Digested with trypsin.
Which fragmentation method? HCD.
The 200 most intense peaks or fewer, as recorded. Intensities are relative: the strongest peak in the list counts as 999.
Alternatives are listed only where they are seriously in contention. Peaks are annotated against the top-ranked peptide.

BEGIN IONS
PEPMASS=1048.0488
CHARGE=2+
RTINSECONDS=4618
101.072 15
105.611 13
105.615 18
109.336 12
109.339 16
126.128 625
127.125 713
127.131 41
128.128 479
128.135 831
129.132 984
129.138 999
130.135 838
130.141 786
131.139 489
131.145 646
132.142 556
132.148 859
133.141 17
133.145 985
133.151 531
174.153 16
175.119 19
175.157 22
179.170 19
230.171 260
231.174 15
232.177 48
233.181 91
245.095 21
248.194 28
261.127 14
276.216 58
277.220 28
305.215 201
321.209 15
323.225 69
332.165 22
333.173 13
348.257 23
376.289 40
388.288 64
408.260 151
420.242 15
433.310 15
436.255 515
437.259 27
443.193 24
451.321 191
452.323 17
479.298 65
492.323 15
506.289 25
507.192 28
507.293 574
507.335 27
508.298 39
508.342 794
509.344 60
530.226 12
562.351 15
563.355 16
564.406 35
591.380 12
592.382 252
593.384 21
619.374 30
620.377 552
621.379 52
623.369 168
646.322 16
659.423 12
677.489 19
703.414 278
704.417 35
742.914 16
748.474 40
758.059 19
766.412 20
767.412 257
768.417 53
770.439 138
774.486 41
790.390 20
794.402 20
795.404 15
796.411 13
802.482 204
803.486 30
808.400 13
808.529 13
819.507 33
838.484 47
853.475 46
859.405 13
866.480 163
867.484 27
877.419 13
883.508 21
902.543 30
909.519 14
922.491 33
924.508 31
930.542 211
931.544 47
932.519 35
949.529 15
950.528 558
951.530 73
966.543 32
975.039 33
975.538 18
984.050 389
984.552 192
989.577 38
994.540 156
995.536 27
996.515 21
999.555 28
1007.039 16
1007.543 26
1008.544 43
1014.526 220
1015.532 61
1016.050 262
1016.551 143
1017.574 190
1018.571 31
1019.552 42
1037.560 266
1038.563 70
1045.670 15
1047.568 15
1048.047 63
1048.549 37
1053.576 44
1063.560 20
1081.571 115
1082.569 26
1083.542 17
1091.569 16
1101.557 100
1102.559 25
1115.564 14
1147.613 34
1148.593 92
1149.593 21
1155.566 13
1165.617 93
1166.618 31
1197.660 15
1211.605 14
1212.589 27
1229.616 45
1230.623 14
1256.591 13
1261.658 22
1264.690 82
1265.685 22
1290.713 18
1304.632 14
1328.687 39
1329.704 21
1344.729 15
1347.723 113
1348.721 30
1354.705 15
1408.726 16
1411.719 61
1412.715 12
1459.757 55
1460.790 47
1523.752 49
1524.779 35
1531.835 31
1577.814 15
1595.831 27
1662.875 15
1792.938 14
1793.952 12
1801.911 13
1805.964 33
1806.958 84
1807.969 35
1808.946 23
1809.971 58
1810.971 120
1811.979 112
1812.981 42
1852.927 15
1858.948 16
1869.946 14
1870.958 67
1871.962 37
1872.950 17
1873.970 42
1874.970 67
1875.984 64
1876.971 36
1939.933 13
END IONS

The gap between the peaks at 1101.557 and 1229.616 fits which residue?
Measured gap 128.059 versus residue mass 128.059: a match to glutamine (Q).

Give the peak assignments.
ion	m/z
y1	451.321
y2	508.342
y3	623.369
y4	770.439
y6	1014.526
y7	1101.557
y8	1229.616
y9	1328.687
b1	436.255
b2	507.293
b3	620.377
b4	767.412
b5	866.480
b6	994.540
b7	1081.571
y1-H2O	433.310
y5-CH4SO	853.475
y6-CH4SO	950.528
y6-H2O	996.515
y7-CH4SO	1037.560
y7-H2O	1083.542
y8-CH4SO	1165.617
y8-H2O	1211.605
y8-NH3	1212.589
y9-CH4SO	1264.690
y10-CH4SO	1411.719
b4-CH4SO	703.414
b5-CH4SO	802.482
b6-CH4SO	930.542
b7-CH4SO	1017.574
b7-H2O	1063.560
b9-CH4SO	1261.658
b10-CH4SO	1408.726
b11-CH4SO	1523.752
a1	408.260
a2	479.298
a3	592.382
a5	838.484
a6	966.543
a7	1053.576
p-CH4SO 2+	1016.050
p 2+	1048.047
internal PM[+15.9949]	245.095
internal IM[+15.9949]	261.127
internal AIM[+15.9949]	332.165
internal PM[+15.9949]FD	507.192
imm. Q	101.072
tag ion	305.215
reporter ion	126.128
reporter ion	127.125
reporter ion	127.131
reporter ion	128.128
reporter ion	128.135
reporter ion	129.132
reporter ion	129.138
reporter ion	130.135
reporter ion	130.141
reporter ion	131.139
reporter ion	131.145
reporter ion	132.142
reporter ion	132.148
reporter ion	133.141
reporter ion	133.145
reporter ion	133.151
b1 isotope	437.259
y1 isotope	452.323
b2 isotope	508.298
y2 isotope	509.344
a3 isotope	593.384
b3 isotope	621.379
b4-CH4SO isotope	704.417
b4 isotope	768.417
b5-CH4SO isotope	803.486
b5 isotope	867.484
b6-CH4SO isotope	931.544
y6-CH4SO isotope	951.530
b6 isotope	995.536
y6 isotope	1015.532
p-CH4SO 2+ isotope	1016.551
b7-CH4SO isotope	1018.571
y7-CH4SO isotope	1038.563
p 2+ isotope	1048.549
b7 isotope	1082.569
y7 isotope	1102.559
y8-CH4SO isotope	1166.618
y8 isotope	1230.623
y9-CH4SO isotope	1265.685
y10-CH4SO isotope	1412.715

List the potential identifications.
[+304.2071]-MAIM[+15.9949]VQSPM[+15.9949]FDGK[+304.2071]
Chance of being right: 99%
Also possible: n/a

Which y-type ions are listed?
y1, y2, y3, y4, y6, y7, y8 and y9.

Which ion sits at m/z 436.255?
mz=436.255; ion=b1; description=the first residue (M), charge 1+